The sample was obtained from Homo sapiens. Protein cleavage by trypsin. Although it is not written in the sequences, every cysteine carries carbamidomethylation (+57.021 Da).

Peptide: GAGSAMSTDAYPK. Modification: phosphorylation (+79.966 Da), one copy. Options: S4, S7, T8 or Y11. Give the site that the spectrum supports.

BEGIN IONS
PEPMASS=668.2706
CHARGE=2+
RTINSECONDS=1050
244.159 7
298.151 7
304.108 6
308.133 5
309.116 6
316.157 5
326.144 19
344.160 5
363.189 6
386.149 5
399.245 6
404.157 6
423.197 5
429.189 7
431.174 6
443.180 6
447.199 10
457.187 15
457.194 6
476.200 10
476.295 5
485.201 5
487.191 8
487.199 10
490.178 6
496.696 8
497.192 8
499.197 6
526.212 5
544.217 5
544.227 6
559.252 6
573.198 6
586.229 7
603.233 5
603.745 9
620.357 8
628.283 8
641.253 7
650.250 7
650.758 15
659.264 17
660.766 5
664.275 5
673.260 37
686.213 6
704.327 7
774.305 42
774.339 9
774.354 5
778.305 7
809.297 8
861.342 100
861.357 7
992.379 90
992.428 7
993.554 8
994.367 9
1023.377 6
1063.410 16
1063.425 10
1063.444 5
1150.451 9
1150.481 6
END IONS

Looking at y3 at 487.199, y5 at 673.260 and b9 at 778.305, the match is with Y11, not with T8. Modification at Y11 explains y3 at 487.199, y5 at 673.260 and y6 at 774.305; modification at S7 does not. Supporting ion data: y6 at 774.305, y7 at 861.342 and y8 at 992.379. Fit: Y11, not S4. The peptide is GAGSAMSTDAY(ph)PK; the site is Y11.

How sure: high
Annotated peaks:
- y7, 861.342
- y8, 992.379
- y6, 774.305
- y5, 673.260
- b5-H2O, 326.144
- p-H2O^2, 659.264
- y9, 1063.410
- b6-H2O, 457.187
- y3, 487.199
- y10, 1150.451
- y8^2, 496.696
- b9, 778.305
- y7^2, 431.174
- b7-H2O, 544.217
- b5, 344.160